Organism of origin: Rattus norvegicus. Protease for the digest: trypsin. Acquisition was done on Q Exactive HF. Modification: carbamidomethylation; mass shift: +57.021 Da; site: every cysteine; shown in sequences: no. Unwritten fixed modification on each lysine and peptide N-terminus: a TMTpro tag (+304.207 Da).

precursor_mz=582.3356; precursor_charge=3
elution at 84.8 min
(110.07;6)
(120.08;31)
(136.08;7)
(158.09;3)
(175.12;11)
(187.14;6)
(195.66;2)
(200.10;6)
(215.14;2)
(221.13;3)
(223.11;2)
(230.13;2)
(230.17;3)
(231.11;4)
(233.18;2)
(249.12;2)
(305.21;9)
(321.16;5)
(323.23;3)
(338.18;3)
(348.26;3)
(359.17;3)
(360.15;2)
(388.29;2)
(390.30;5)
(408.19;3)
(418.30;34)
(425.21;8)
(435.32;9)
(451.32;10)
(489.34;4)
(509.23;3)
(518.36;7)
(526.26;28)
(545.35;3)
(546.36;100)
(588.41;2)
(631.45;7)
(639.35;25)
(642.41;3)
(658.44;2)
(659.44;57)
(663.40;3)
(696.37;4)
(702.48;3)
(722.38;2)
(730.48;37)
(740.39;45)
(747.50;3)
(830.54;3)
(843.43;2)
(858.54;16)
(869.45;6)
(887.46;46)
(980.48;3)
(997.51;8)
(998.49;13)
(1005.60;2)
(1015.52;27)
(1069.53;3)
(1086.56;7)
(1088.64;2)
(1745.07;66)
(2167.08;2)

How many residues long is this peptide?
12 residues long.

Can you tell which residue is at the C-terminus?
Arginine, i.e. R.

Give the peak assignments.
175.12 is y1; 338.18 is y2; 425.21 is y3; 526.26 is y4; 639.35 is y5; 740.39 is y6; 887.46 is y7; 1015.52 is y8; 1086.56 is y9; 418.30 is b1; 546.36 is b2; 659.44 is b3; 730.48 is b4; 858.54 is b5; 1005.60 is b6; 158.09 is y1-NH3; 321.16 is y2-NH3; 408.19 is y3-NH3; 509.23 is y4-NH3; 722.38 is y6-H2O; 869.45 is y7-H2O; 997.51 is y8-H2O; 998.49 is y8-NH3; 1069.53 is y9-NH3; 642.41 is b3-NH3; 1088.64 is b7-H2O; 390.30 is a1; 518.36 is a2; 631.45 is a3; 702.48 is a4; 830.54 is a5; 187.14 is int(TI-CO); 200.10 is int(AQ); 215.14 is int(TI); 221.13 is int(FT-CO); 231.11 is int(FT-H2O); 249.12 is int(FT); 120.08 is imm(F); 136.08 is imm(Y); 305.21 is cleaved tag

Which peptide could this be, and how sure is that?
- LQLAQFTITSYR | 0.99

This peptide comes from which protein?
Gamma-aminobutyric acid receptor subunit delta (Gabrd, P18506), residues 209 to 220.

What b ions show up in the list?
b1, b2, b3, b4, b5 and b6.

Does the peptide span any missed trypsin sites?
The peptide contains none.